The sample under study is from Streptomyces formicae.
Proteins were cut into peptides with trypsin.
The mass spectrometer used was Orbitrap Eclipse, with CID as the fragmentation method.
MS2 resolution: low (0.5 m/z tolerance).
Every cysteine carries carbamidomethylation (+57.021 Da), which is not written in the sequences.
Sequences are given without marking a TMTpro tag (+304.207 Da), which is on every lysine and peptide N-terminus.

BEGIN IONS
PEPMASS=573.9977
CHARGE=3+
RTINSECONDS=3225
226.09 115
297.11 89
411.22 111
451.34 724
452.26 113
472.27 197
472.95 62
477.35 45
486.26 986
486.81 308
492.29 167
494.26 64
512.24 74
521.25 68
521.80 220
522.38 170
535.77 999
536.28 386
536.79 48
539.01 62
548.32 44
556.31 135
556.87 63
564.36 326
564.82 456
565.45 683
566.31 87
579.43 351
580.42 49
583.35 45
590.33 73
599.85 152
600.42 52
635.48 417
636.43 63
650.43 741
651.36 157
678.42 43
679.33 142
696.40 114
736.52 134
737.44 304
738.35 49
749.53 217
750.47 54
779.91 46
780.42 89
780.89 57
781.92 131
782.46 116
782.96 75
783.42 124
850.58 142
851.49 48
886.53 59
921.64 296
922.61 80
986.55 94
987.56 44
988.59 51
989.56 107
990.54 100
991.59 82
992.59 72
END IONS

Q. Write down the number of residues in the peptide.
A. Its length is 12 residues.

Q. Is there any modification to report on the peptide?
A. Negative.

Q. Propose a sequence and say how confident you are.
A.
- GGGNFPHVAGAK	99%

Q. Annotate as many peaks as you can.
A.
226.09: y1^2
451.34: y1
452.26: y1 M+1
477.35: b7-18^2
486.26: b7^2
492.29: y7^2
522.38: y2
535.77: b8^2
579.43: y3
580.42: y3 M+1
590.33: b4
599.85: b10^2
635.48: b11^2
650.43: y4
737.44: b5
738.35: b5 M+1
749.53: y5
750.47: y5 M+1
886.53: y6

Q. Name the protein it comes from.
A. 2',3'-cyclic-nucleotide 2'-phosphodiesterase (KY5_1974, A0A291Q5V7), residues 546 to 557.